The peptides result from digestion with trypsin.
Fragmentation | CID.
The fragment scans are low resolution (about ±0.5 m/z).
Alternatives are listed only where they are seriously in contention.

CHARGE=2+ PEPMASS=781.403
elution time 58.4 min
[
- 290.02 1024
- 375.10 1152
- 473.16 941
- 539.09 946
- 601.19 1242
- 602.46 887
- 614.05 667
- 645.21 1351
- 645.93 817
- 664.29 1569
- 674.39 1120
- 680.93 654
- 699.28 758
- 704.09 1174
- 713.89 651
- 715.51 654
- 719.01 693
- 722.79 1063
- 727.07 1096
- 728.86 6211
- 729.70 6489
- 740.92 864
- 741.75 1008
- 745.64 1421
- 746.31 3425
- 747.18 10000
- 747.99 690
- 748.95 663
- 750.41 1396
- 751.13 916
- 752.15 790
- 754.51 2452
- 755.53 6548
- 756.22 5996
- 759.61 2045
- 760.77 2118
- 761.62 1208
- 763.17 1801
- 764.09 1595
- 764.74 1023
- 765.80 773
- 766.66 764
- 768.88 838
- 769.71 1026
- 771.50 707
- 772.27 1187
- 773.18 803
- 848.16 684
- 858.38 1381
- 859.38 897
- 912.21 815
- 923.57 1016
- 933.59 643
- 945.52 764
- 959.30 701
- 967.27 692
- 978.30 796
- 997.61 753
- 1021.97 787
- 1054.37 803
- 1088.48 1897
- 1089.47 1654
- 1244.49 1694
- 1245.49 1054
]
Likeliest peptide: (cam)-LFGVDDGSLQQVAR [uncertain, 40%]
Measured neutral mass: 1560.791 Da
Identified fragments: 1088.48 (y10), 1244.49 (y12), 858.38 (y8), 601.19 (y5), 772.27 (p-H2O^2), 704.09 (b6), 375.10 (b3), 1245.49 (y12 M+1), 290.02 (a2), 473.16 (y4), 859.38 (y8 M+1), 848.16 (b8)